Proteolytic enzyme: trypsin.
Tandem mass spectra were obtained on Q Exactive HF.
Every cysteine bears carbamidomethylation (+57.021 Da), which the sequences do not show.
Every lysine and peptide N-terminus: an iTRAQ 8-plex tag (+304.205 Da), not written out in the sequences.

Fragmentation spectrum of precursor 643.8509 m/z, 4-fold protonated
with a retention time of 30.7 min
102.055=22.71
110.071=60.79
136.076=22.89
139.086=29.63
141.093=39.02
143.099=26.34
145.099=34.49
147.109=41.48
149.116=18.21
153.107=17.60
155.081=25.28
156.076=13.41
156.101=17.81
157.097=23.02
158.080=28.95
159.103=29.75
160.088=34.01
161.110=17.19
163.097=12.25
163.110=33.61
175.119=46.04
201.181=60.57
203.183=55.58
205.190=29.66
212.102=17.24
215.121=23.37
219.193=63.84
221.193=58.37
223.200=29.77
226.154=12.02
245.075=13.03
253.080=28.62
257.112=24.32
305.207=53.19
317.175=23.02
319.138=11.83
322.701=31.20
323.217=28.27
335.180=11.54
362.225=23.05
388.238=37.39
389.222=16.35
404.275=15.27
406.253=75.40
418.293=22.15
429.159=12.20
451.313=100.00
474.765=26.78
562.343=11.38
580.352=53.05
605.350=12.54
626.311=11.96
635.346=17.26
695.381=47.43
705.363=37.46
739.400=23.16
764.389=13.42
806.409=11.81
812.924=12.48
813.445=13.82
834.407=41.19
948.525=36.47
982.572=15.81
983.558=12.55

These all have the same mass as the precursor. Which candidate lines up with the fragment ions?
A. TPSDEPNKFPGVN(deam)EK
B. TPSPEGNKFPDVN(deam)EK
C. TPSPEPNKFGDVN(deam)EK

A; TPSDEPNKFPGVN(deam)EK. Tally of matched b and y ions: 9 for A, 4 for B and 4 for C.

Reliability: 99%
Peak annotations: 451.31 y1 | 406.25 b1 | 305.21 whole tag | 580.35 y2 | 695.38 y3 | 834.41 b5 | 705.36 b4 | 948.53 y6 | 474.77 y6++ | 739.40 b8++ | 102.06 E immonium | 812.92 b9++ | 429.16 internal PSDE | 806.41 a5 | 562.34 a3